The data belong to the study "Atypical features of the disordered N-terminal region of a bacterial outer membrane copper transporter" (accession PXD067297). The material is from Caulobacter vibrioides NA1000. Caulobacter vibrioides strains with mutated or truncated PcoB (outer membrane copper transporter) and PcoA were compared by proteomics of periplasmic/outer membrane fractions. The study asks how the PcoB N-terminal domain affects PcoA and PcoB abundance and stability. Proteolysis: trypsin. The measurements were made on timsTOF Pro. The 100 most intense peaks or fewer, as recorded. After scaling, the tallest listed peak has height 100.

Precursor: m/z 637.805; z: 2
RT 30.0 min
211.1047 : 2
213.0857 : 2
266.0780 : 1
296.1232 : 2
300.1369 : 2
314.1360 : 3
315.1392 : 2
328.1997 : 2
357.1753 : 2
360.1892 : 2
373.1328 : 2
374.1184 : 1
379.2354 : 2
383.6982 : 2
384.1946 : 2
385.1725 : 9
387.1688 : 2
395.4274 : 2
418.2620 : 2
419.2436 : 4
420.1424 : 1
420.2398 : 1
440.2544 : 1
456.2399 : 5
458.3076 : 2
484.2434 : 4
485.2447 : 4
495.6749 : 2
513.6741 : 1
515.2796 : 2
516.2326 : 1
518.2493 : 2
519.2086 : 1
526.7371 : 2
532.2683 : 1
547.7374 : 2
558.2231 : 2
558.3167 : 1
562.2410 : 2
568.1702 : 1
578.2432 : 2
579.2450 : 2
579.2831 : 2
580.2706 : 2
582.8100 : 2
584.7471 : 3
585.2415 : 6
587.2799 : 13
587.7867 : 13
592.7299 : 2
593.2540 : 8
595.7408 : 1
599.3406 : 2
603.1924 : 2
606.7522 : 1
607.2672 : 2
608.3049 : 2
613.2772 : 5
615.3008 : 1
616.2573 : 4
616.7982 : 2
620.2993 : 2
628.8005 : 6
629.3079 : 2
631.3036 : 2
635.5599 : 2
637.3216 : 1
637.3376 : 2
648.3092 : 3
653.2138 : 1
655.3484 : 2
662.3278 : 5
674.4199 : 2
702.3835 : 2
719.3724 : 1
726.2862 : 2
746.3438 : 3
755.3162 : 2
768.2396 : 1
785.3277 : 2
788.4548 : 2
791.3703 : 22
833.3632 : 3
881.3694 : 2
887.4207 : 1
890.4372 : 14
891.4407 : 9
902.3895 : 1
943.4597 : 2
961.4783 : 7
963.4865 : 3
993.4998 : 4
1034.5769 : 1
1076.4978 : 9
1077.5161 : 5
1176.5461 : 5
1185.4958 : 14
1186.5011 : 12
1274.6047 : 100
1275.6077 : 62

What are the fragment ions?
296.1232 [b3-H2O] | 314.1360 [b3] | 357.1753 [a4] | 373.1328 [int(EQD)] | 385.1725 [b4] | 419.2436 [y3] | 484.2434 [b5] | 587.2799 [y10(2+)] | 587.7867 [y10(2+) iso1] | 613.2772 [b6] | 628.8005 [precursor-H2O(2+)] | 629.3079 [precursor-H2O(2+) iso1] | 662.3278 [y5] | 791.3703 [y6] | 890.4372 [y7] | 891.4407 [y7 iso1] | 943.4597 [y8-H2O] | 961.4783 [y8] | 1076.4978 [y9] | 1274.6047 [precursor] | 1275.6077 [precursor iso1]

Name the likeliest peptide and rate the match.
TPDAVEQDLMR
Confidence: confident